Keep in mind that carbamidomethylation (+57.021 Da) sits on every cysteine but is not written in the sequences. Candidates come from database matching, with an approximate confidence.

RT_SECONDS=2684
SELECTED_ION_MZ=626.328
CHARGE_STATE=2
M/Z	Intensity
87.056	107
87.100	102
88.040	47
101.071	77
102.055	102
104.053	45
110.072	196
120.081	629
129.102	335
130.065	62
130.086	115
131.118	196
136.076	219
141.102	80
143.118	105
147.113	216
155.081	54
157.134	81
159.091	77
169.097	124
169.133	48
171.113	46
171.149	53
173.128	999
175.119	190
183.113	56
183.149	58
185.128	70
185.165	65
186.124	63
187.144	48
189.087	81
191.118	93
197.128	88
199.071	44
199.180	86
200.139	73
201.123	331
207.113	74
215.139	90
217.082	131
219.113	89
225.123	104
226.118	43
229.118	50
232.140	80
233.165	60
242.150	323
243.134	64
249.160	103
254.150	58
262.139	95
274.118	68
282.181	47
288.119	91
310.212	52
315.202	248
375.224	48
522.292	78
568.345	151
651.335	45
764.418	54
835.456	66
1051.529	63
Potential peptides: {"SLSEALEFIDK": "very high, 99%"}
Mods: none; Calculated mass: 1250.6394 Da; Explained intensity: 43%; Bonds covered: 8 of 10; Source protein: Methyl-accepting chemotaxis protein (VSAL_II0170, B6EQF2); Taxon: Aliivibrio salmonicida; Neutral mass: 1250.641 Da
Peak labels:
m/z 88.040: immonium D
m/z 102.055: immonium E
m/z 120.081: immonium F
m/z 129.102: y1-H2O
m/z 130.086: y1-NH3
m/z 147.113: y1
m/z 173.128: a2
m/z 183.113: b2-H2O
m/z 201.123: b2
m/z 262.139: y2
m/z 288.119: internal-SEA
m/z 375.224: y3
m/z 522.292: y4
m/z 651.335: y5
m/z 764.418: y6
m/z 835.456: y7
m/z 1051.529: y9

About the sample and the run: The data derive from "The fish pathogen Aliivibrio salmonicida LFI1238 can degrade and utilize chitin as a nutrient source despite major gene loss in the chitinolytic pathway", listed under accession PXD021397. The material is from Aliivibrio salmonicida LFI1238. Conditions of this sample: strain: LFI1238; medium: minimal medium with 1% beta-chitin as sole carbon source; time: mid-exponential phase. Digest: trypsin. Tandem mass spectra were obtained on Q Exactive by means of HCD fragmentation.